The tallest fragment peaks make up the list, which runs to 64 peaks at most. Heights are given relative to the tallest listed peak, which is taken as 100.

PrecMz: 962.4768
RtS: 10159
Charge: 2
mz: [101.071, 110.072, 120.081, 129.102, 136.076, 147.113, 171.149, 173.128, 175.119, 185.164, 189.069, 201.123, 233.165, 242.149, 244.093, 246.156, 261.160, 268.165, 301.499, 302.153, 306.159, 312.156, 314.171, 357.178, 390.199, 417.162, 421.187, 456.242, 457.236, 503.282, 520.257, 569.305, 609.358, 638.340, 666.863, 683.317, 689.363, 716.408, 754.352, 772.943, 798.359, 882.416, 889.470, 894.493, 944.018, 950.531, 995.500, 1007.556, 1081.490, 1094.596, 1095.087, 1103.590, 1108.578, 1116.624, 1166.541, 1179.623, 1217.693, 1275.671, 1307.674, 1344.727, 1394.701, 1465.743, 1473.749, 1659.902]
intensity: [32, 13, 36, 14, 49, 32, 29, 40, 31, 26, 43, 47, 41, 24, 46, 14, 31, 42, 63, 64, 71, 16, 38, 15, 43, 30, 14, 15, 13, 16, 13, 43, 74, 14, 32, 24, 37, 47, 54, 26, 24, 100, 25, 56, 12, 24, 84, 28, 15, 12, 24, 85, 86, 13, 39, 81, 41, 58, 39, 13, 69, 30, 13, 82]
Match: LSEEASQALIQAYVDMR
ID confidence: secure, 99%
Runners-up: n/a
Modifications: none | Explained intensity: 39% | Cleavages seen: 14 of 16 | Taxon: Gallus gallus | Neutral mass: 1922.939 Da | Stretches of unproven order: L1-S2
Explained peaks: 101.071 is immonium Q; 136.076 is immonium Y; 173.128 is a2; 175.119 is y1; 201.123 is b2; 306.159 is y2; 312.156 is b3-H2O; 417.162 is int SEEA; 421.187 is y3; 520.257 is y4; 683.317 is y5; 754.352 is y6; 798.359 is b8-H2O; 882.416 is y7; 995.500 is y8; 1108.578 is y9; 1179.623 is y10; 1307.674 is y11; 1394.701 is y12; 1465.743 is y13

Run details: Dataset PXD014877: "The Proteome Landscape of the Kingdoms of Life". Sample details: organism: Gallus gallus; fraction: high-pH fraction 7. Digestion enzyme: trypsin. Fragmentation: HCD; instrument: Q Exactive.